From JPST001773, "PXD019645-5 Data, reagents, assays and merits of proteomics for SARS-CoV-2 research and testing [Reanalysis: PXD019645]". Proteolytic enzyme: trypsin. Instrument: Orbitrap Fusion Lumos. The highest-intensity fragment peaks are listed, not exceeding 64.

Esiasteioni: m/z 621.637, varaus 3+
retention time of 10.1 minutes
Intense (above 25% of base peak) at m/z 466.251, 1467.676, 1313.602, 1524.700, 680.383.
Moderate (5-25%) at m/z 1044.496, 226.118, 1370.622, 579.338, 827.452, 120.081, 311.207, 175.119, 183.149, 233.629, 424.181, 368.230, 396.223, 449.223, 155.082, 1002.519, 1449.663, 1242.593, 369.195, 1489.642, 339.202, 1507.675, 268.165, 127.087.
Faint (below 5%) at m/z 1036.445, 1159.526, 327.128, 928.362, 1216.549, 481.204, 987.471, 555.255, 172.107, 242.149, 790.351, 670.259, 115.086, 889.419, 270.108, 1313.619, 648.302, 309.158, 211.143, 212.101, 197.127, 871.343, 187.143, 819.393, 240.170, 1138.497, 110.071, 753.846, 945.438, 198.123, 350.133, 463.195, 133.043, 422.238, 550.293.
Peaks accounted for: 175.119 y1 +R | 369.195 y3 +GH | 466.251 y4 +P | 233.629 y4^2+ | 579.338 y5 +L | 680.383 y6 +T | 827.452 y7 +F | 987.471 y8 +C(cam) | 1044.496 y9 +G | 1159.526 y10 +D | 1216.549 y11 +G | 1313.602 y12 +P | 1370.622 y13 +G | 1467.676 y14 +P | 1524.700 y15 +G | 226.118 b3 +AGP | 339.202 b4 +L | 396.223 b5 +G | 550.293 b7 +PG | 819.393 b10 +PGD | 1036.445 b12 +GC(cam) | 449.223 y4-NH3 | 648.302 y12-H2O^2+ | 1449.663 y14-H2O | 1507.675 y15-NH3 | 753.846 y15-H2O^2+ | 198.123 a3 | 311.207 a4 | 368.230 a5 | 127.087 internal GP-CO | 155.082 internal GP | 183.149 internal PL-CO | 211.143 internal PL | 212.101 internal GPG | 268.165 internal GPL | 270.108 internal PGD | 327.128 internal GPGD | 422.238 internal PLGPG | 424.181 internal PGPGD | 481.204 internal PGPGDG | 110.071 immonium H | 120.081 immonium F | 133.043 immonium C(cam)
Leading candidate: AGPLGPGPGDGC(cam)FTLPGHR (confidence 99%)
Modified residues: carbamidomethylation on C12; Share of listed intensity explained: 89%; Bonds covered: 15 of 18; Neutral mass: 1861.889 Da; Residues the ladder does not order: A1-P3, G17-H18